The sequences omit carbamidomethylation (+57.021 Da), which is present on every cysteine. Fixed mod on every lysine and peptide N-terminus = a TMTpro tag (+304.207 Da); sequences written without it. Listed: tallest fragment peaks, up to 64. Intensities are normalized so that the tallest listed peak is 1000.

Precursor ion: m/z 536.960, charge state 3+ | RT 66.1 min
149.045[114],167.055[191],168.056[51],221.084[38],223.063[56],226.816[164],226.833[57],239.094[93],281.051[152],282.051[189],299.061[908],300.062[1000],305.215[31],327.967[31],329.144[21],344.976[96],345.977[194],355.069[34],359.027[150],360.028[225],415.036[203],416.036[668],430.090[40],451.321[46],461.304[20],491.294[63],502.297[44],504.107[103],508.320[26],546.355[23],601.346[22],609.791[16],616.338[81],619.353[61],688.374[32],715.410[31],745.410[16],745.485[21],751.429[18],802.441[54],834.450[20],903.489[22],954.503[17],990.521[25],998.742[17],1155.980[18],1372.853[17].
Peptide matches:
- WQSTSVNDVLR (prob. 90%)
Modifications: only the fixed ones; Elemental formula: C64[13C]7H114N18[15N]2O22; Explained intensity: 8%; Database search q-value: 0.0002; Order not shown by the fragments: D8-R11
Peak labels:
mz,ion
305.22,intact tag
491.29,b1
502.30,y4
601.35,b2-H2O
616.34,y5
619.35,b2
688.37,b3-H2O
715.41,y6
802.44,y7
903.49,y8
990.52,y9

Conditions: The proteins were cleaved with trypsin. The peptides were measured on Orbitrap Fusion Lumos.